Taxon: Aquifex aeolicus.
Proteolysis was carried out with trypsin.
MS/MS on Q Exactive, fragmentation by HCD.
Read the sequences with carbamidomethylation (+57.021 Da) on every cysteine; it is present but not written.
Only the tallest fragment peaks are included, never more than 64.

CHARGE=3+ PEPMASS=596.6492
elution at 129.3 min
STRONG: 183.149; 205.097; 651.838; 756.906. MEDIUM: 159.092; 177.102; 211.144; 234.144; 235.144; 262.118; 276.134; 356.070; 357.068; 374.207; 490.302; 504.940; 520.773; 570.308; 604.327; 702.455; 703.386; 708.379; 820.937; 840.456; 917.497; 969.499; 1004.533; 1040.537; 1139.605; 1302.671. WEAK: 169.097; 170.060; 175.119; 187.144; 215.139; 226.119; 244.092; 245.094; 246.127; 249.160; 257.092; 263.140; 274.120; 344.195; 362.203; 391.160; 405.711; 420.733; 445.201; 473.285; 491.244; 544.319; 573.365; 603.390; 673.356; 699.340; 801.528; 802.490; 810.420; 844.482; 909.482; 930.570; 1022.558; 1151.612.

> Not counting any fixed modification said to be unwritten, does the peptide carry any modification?
No.

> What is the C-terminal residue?
Lysine, K.

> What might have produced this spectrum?
FGAPIYVAEHVLEQSK 99%

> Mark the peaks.
234.144 y(2)
362.203 y(3)
491.244 y(4)
246.127 y(4)(2+)
604.327 y(5)
840.456 y(7)
420.733 y(7)(2+)
969.499 y(8)
1040.537 y(9)
520.773 y(9)(2+)
1139.605 y(10)
570.308 y(10)(2+)
1302.671 y(11)
651.838 y(11)(2+)
708.379 y(12)(2+)
756.906 y(13)(2+)
504.940 y(13)(3+)
820.937 y(15)(2+)
205.097 b(2)
276.134 b(3)
344.195 y(3)-H2O
177.102 a(2)
169.097 internal AP
183.149 internal PI-CO
211.144 internal PI
226.119 internal GAP
235.144 internal YV-CO
263.140 internal YV
374.207 internal PIY
673.356 internal PIYVAE
Probably mixed in: FNEVVIPFVK (2+), giving b(2) 262.118, b(3) 391.160, y(4) 490.302, y(5) 603.390, y(6) 702.455, y(7) 801.528, y(8) 930.570